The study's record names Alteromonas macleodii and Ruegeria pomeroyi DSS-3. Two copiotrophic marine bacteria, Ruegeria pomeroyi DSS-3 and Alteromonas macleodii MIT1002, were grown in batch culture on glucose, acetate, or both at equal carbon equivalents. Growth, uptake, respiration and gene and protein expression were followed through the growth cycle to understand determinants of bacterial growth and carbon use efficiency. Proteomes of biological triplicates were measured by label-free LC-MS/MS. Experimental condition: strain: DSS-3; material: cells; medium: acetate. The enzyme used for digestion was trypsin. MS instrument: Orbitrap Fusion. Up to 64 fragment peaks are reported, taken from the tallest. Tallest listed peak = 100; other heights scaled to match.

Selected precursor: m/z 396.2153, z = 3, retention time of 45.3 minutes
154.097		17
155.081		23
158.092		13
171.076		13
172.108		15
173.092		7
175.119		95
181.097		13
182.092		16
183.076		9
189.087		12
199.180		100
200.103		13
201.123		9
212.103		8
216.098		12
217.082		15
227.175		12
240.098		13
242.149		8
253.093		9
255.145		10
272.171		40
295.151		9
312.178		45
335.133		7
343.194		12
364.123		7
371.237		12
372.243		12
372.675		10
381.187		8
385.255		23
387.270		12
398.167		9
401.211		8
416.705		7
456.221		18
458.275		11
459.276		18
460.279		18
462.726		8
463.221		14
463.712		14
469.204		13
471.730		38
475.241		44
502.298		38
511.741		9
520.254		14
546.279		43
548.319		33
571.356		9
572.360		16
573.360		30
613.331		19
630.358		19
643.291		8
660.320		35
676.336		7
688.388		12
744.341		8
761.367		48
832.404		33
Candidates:
1) LIQATNAYHR [firm, 99%]
Mods: none
Elemental formula: C52H83N17O15
Monoisotopic mass: 1185.6255 Da
Precursor error: -1.2 ppm
Explained intensity: 51%
Bonds covered: 8 of 9
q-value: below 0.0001
Protein: FAD dependent oxidoreductase domain-containing protein (SPO0587, Q5LVV8)
Position in protein: 231-240
Fragment annotation:
154.097		17 ?
155.081		23 int AT-H2O
158.092		13 y(1)-NH3
171.076		13 ?
172.108		15 int QA-CO
173.092		7 int AT
175.119		95 y(1)
181.097		13 ?
182.092		16 ?
183.076		9 ?
189.087		12 ?
199.180		100 a(2)
200.103		13 int QA
201.123		9 ?
212.103		8 ?
216.098		12 int TN
217.082		15 ?
227.175		12 b(2)
240.098		13 ?
242.149		8 int IQ
253.093		9 ?
255.145		10 ?
272.171		40 ?
295.151		9 y(2)-NH3
312.178		45 y(2)
335.133		7 ?
343.194		12 ?
364.123		7 ?
371.237		12 ?
372.243		12 ?
372.675		10 y(6)-NH3++
381.187		8 y(6)++
385.255		23 ?
387.270		12 ?
398.167		9 ?
401.211		8 ?
416.705		7 y(7)++
456.221		18 ?
458.275		11 ?
459.276		18 ?
460.279		18 ?
462.726		8 ?
463.221		14 ?
463.712		14 ?
469.204		13 ?
471.730		38 y(8)-H2O++
475.241		44 y(3)
502.298		38 ?
511.741		9 ?
520.254		14 ?
546.279		43 y(4)
548.319		33 ?
571.356		9 ?
572.360		16 ?
573.360		30 ?
613.331		19 ?
630.358		19 ?
643.291		8 y(5)-NH3
660.320		35 y(5)
676.336		7 ?
688.388		12 ?
744.341		8 y(6)-NH3
761.367		48 y(6)
832.404		33 y(7)